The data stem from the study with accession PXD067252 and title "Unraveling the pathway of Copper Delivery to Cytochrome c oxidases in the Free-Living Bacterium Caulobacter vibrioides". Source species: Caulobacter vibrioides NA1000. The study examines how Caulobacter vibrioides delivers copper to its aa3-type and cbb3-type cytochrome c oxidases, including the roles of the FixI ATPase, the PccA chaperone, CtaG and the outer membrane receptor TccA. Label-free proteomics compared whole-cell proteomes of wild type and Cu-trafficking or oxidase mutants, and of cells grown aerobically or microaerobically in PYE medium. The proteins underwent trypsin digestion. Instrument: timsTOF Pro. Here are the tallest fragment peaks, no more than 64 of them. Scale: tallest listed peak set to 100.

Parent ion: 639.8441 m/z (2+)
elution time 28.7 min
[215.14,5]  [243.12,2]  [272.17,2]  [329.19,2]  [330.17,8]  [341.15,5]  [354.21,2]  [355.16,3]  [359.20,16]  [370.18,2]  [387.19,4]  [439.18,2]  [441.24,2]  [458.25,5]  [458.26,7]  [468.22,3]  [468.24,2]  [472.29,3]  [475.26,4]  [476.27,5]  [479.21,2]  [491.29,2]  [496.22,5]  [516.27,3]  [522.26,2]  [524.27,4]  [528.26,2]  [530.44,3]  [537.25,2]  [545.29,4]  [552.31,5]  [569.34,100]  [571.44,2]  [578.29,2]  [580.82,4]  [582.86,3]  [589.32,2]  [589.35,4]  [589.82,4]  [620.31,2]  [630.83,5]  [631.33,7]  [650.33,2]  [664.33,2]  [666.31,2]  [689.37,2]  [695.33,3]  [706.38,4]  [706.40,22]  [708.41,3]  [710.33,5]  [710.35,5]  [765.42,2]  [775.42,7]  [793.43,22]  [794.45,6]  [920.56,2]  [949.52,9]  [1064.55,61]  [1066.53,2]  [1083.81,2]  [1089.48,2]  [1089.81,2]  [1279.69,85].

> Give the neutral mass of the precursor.
Neutral mass: 1277.674 Da; formula: (m/z − 1.00728) × 2.

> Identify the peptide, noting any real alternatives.
#1 TIDGVSHPLSPR	0.99

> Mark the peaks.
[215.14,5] [b2]  [243.12,2] [none]  [272.17,2] [y2]  [329.19,2] [none]  [330.17,8] [b3]  [341.15,5] [none]  [354.21,2] [none]  [355.16,3] [none]  [359.20,16] [y3]  [370.18,2] [none]  [387.19,4] [b4]  [439.18,2] [none]  [441.24,2] [none]  [458.25,5] [none]  [458.26,7] [none]  [468.22,3] [none]  [468.24,2] [b5-H2O]  [472.29,3] [y4]  [475.26,4] [y9++]  [476.27,5] [none]  [479.21,2] [none]  [491.29,2] [none]  [496.22,5] [none]  [516.27,3] [none]  [522.26,2] [none]  [524.27,4] [y10-NH3++]  [528.26,2] [none]  [530.44,3] [none]  [537.25,2] [none]  [545.29,4] [none]  [552.31,5] [y5-NH3]  [569.34,100] [y5]  [571.44,2] [none]  [578.29,2] [none]  [580.82,4] [y11-NH3++]  [582.86,3] [none]  [589.32,2] [y11++]  [589.35,4] [none]  [589.82,4] [none]  [620.31,2] [none]  [630.83,5] [precursor-H2O++]  [631.33,7] [precursor-NH3++]  [650.33,2] [none]  [664.33,2] [none]  [666.31,2] [none]  [689.37,2] [y6-NH3]  [695.33,3] [none]  [706.38,4] [none]  [706.40,22] [y6]  [708.41,3] [none]  [710.33,5] [none]  [710.35,5] [b7]  [765.42,2] [none]  [775.42,7] [y7-H2O]  [793.43,22] [y7]  [794.45,6] [none]  [920.56,2] [none]  [949.52,9] [y9]  [1064.55,61] [y10]  [1066.53,2] [none]  [1083.81,2] [none]  [1089.48,2] [none]  [1089.81,2] [none]  [1279.69,85] [none].

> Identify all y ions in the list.
y2, y3, y4, y5, y6, y7, y9, y10 and y11.

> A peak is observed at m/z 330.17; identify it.
The annotation at m/z 330.17 is b3, which stands for the first 3 residues (TID), charge 1+.

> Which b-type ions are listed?
b2, b3, b4 and b7.

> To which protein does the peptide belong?
MoxR-like ATPase (CCNA_00601, A0A0H3C7C5), residues 136 to 147.